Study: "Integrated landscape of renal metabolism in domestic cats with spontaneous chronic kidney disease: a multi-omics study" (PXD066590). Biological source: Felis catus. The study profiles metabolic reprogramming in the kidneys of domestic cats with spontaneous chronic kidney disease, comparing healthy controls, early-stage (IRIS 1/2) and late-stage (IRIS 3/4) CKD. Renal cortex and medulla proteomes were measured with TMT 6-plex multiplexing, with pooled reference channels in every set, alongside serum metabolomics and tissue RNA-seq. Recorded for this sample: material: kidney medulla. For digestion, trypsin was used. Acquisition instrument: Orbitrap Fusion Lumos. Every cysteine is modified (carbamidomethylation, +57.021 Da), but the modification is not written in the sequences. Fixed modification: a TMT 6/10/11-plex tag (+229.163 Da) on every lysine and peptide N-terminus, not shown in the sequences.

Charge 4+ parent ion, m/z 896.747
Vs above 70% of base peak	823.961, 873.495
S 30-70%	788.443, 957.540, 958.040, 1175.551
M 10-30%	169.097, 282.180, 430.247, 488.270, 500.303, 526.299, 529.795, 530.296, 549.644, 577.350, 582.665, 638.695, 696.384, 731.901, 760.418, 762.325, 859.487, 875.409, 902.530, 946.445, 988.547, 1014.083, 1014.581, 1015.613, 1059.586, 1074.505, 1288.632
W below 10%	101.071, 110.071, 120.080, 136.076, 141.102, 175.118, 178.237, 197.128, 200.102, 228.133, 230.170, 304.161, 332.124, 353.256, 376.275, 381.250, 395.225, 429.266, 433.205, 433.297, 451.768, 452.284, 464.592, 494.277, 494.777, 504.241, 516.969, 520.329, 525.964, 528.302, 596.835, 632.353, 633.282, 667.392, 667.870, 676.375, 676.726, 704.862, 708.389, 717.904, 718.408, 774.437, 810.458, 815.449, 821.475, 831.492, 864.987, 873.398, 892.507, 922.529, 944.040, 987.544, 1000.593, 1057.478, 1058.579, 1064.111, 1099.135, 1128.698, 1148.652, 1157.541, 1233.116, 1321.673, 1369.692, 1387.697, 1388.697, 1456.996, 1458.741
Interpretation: RDELLAQHAAGALAVPALVAVLTQAIEEAEER [very high, 99%]
Modified residues: only the fixed ones
Molecular formula: C154[13C]4H264N43[15N]O50
Intensity explained: 67%
Protein's organism: Felis catus
Precursor neutral mass: 3582.959 Da
Residues whose order the peaks leave open: R1-Q7, P16-A17
Peak labels: imm Q = 101.071, imm H = 110.071, int PA-CO = 141.102, int PA = 169.097, y1 = 175.118, int VP = 197.128, int AQ = 200.102, tag ion = 230.170, int PAL = 282.180, y2 = 304.161, int LAVP = 381.250, y3 = 433.205, int PALVA = 452.284, b11^3 = 464.592, b12^3 = 488.270, y4 = 504.241, b13^3 = 525.964, b7^2 = 528.302, b14^3 = 549.644, b15^3 = 582.665, b8^2 = 596.835, b9^2 = 632.353, y5 = 633.282, b17^3 = 638.695, b10^2 = 667.870, b11^2 = 696.384, b12^2 = 731.901, y6 = 762.325, b13^2 = 788.443, b14-NH3^2 = 815.449, b14^2 = 823.961, b15-NH3^2 = 864.987, b15^2 = 873.495, y7 = 875.409, y8 = 946.445, b17^2 = 957.540, b17^2 13C = 958.040, b18^2 = 1014.083, b18^2 13C = 1014.581, y9-NH3 = 1057.478, y9 = 1074.505, b20^2 = 1099.135, y10-H2O = 1157.541, y10 = 1175.551, y11 = 1288.632, y12-H2O = 1369.692, y12 = 1387.697, y12 13C = 1388.697, y13 = 1458.741